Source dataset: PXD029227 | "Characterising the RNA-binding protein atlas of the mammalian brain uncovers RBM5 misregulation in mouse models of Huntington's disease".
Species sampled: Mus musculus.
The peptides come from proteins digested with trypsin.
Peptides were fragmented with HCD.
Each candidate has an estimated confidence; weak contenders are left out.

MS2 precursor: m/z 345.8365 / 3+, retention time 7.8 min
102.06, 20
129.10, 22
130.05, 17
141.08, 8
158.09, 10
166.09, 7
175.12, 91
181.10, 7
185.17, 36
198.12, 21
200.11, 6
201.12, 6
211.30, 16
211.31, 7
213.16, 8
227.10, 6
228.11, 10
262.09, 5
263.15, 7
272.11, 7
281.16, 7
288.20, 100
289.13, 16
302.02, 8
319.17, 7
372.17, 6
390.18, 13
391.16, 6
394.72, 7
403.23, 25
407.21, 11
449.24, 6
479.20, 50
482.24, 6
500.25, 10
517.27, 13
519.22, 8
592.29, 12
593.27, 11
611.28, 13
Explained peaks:
| m/z | ion |
|---|---|
| 175.12 | y1 +R |
| 288.20 | y2 +I |
| 403.23 | y3 +D |
| 517.27 | y4 +N |
| 289.13 | b2 +KC[Carbamidomethyl] |
| 390.18 | b3 +T |
| 519.22 | b4 +E |
| 158.09 | y1-NH3 |
| 500.25 | y4-NH3 |
| 272.11 | b2-NH3 |
| 372.17 | b3-H2O |
| 262.09 | internal-C[Carbamidomethyl]T |
| 102.06 | E immonium |
Peptide call: KC[Carbamidomethyl]TENDIR, probability 99%
Mods: carbamidomethylation on C2 | Calculated monoisotopic mass: 1034.4815 Da | Precursor mass error: +6.0 ppm | Source protein: CUGBP Elav-like family member 1 (Celf1, P28659) | Organism: Mus musculus | Observed mass: 1034.488 Da | Order taken from the database: K1-C2